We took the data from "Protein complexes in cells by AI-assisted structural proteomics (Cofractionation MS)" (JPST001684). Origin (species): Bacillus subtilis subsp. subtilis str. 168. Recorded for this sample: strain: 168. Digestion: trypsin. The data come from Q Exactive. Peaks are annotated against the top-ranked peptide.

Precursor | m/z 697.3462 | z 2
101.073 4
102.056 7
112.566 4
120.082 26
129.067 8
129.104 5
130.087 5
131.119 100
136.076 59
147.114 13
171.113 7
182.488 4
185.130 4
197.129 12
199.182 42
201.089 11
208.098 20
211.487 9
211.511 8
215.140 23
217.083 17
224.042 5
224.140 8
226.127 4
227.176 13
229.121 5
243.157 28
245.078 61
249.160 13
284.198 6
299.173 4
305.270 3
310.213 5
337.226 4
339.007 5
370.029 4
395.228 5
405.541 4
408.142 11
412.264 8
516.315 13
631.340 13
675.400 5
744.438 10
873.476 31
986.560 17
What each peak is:
y4: 516.32
y5 +D: 631.34
y6 +I: 744.44
y7 +E: 873.48
y8 +I: 986.56
b2 +DE: 245.08
b3 +Y: 408.14
a2: 217.08
imm(E): 102.06
imm(Y): 136.08
Likeliest peptide: DEYIEIDDLLR (confidence 0.99)
Precursor mass error: +0.4 ppm
Explained intensity: 35%
From protein: Putative dipeptidase YtjP (ytjP, O34944)
Residues: 439-449
Order not shown by the fragments: D1-E2, D8-R11